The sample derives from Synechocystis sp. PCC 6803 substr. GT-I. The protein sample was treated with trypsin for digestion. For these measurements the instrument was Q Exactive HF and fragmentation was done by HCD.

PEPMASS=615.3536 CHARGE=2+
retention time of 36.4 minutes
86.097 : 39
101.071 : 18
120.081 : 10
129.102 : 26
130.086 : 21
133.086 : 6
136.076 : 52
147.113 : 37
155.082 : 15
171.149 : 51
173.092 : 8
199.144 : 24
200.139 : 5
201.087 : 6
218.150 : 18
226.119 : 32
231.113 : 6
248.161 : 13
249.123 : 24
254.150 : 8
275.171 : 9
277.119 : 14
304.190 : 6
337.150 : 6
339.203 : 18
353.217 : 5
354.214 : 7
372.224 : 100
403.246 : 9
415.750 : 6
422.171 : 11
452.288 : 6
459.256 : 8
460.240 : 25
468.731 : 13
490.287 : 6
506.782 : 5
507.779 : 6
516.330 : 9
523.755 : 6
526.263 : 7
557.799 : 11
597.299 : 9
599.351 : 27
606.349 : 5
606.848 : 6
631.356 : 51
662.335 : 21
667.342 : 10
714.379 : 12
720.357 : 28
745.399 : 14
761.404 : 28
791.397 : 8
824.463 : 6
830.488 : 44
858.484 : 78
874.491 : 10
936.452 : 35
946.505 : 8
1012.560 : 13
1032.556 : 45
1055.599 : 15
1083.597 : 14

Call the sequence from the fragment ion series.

Charge 2+ and m/z 615.3536 put the neutral mass of the precursor at 1228.693 Da.

y ions read from the C-terminal end; the starting point is water plus a proton (19.018):
y1 147.113: +128.095 = K
y2 218.150: +71.037 = A
y3 275.171: +57.021 = G
y4 372.224: +97.053 = P
y? 599.351: +227.127 = a gap (could be A + R, or L/I + N, or Q + V, in either order)
y? 714.379: +115.028 = possibly D
MH+ minus the last y ion: 515.32 = a gap (residues unknown)

b-ion series, N-terminus onward, starting at 1.007 (a proton):
b? 403.246: +402.239 = a gap (residues unknown)
b? 516.330: +113.084 = L/I
b? 631.356: +115.026 = possibly D
b? 745.399: +114.043 = possibly N, or G + G
b? 858.484: +113.085 = L/I
b? 1012.560: +154.076 = a gap (could be G + P, in either order)
b? 1083.597: +71.037 = A
Difference between MH+ less water and the last b ion: 128.09 = K

These steps get as far as [402.239 Da]L[115.026 Da][114.043 Da]LPGAK, leaving the gaps open. I and L are not distinguished.

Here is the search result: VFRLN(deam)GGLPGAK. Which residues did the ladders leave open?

402.239 Da is VFR, whose residues add up to 402.238.
115.026 Da is N(deam), whose residues add up to 115.027.
114.043 Da is GG, whose residues add up to 114.043.
Its calculated mass is 1228.693 Da, and the precursor gives 1228.693.

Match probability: 99%
Assigned peaks:
mz,ion
147.113,y1
218.150,y2
275.171,y3
372.224,y4
599.351,y7
714.379,y8
403.246,b3
516.330,b4
631.356,b5
745.399,b7
858.484,b8
1012.560,b10
506.782,b10 2+
1083.597,b11
129.102,y1-H2O
130.086,y1-NH3
200.139,y2-H2O
354.214,y4-H2O
830.488,a8
1055.599,a11
606.349,precursor-H2O 2+
226.119,internal PGA
339.203,internal LPGA
86.097,imm(L/I)
120.081,imm(F)
606.848,precursor-H2O 2+ iso1